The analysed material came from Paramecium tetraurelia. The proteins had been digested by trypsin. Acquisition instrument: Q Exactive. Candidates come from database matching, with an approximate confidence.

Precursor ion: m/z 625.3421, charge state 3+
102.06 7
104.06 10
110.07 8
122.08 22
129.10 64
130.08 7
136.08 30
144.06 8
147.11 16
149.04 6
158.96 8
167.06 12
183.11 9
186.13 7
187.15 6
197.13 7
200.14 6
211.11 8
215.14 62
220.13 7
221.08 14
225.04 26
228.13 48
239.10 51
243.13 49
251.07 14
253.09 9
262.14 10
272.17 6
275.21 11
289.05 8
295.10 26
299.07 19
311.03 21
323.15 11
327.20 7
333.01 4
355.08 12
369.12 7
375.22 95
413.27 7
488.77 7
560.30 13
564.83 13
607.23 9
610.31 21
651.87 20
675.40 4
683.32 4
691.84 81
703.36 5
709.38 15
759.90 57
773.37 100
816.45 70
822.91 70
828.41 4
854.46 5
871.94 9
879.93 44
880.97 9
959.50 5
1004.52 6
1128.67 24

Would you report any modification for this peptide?
The answer is no.

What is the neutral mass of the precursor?
1873.004 Da; that is (m/z − 1.00728) times 3.

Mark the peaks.
immonium E	102.06
y1-H2O	129.10
y1	147.11
a2	215.14
b2	243.13
y2	275.21
y10++	564.83
y12++	651.87
y6	675.40
y13++	709.38
y14++	759.90
y15++	816.45
y16++	880.97
y10	1128.67

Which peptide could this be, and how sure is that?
{"LEITDSSPEKVSEALKK": 0.99}

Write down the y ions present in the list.
y1, y2, y6, y10, y12, y13, y14, y15 and y16.

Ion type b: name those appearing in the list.
b2.

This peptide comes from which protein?
Chromosome undetermined scaffold_66, whole genome shotgun sequence (PTIWI09, Q3SE53), residues 27 to 43; it is shared, with other genes numbering 1.